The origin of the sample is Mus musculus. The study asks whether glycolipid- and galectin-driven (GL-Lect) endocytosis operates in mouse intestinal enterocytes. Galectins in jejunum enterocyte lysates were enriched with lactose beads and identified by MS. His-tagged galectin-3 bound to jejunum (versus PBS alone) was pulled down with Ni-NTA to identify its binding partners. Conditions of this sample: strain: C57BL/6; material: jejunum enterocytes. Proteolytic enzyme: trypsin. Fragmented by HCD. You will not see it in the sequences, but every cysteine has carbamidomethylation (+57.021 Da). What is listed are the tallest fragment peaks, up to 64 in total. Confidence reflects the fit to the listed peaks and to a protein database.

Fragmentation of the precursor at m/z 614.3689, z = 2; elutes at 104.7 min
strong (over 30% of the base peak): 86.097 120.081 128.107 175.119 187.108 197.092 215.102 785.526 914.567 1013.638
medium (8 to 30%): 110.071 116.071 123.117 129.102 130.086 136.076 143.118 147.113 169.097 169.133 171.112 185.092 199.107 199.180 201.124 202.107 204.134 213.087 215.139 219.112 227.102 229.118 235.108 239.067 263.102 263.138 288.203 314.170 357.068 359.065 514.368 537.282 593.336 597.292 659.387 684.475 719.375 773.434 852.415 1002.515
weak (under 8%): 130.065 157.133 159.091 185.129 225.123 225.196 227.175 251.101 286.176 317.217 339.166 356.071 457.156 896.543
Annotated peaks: 175.12: y(1); 288.20: y(2); 514.37: y(4); 684.48: y(6); 785.53: y(7); 914.57: y(8); 1013.64: y(9); 215.10: b(2); 314.17: b(3); 197.09: b(2)-H2O; 597.29: b(6)-H2O; 116.07: a(1); 187.11: a(2); 286.18: a(3); 143.12: internal AV-CO; 171.11: internal AV; 199.18: internal LL-CO; 201.12: internal VE-CO; 227.18: internal LL; 229.12: internal VE; 86.10: L/I immonium
Candidate: [Acetyl]-TAVETAVLLLR
Certainty: 85%
Also possible: another sequence or form [15%]
Modified residues: acetylation on the N-terminus
Molecular formula: C55H98N14O17
Backbone bonds with an ion: 7 of 10
Protein: T-complex protein 1 subunit gamma (Cct3, P80318)
Measured neutral mass: 1226.723 Da
Residues the ladder does not order: T1-A2, A6-V7